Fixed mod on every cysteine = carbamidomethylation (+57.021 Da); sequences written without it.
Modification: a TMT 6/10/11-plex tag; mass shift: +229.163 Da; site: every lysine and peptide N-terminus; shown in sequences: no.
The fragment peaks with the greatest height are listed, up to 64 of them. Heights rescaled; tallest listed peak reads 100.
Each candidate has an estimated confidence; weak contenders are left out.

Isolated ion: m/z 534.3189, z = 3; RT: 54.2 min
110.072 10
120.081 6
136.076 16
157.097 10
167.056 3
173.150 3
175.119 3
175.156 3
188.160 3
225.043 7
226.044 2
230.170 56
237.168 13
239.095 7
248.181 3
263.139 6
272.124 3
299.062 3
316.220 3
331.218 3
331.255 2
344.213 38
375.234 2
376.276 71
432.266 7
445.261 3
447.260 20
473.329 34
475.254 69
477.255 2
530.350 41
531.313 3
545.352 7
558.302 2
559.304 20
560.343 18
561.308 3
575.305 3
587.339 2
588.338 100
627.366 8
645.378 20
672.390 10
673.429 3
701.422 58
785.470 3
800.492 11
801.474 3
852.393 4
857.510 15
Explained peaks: [(376.276, "y1+ +K"), (473.329, "y2+ +P"), (237.168, "y2++"), (530.350, "y3+ +G"), (645.378, "y4+ +D"), (801.474, "y6+ +GV"), (344.213, "b1+ +N"), (475.254, "b2+ +M"), (588.338, "b3+ +L"), (701.422, "b4+ +L"), (800.492, "b5+ +V"), (857.510, "b6+ +G"), (627.366, "y4-H2O+"), (316.220, "a1+"), (447.260, "a2+"), (560.343, "a3+"), (673.429, "a4+"), (157.097, "int. VG"), (272.124, "int. GVD"), (230.170, "whole tag")]
Call: NMLLVGVDGPK (very high)
Theoretical neutral mass: 1599.9424 Da
Mass error: -4.7 ppm
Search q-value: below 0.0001
From protein: Filamin-A isoform X1 (flna, A0A8M3AYA1)
Position in protein: 2494-2504
Taxon: Danio rerio
Residues the ladder does not order: none

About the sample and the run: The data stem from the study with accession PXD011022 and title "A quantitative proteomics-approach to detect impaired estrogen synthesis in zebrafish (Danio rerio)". The sample analysed here came from Danio rerio. Digest: trypsin. The instrument used was Q Exactive.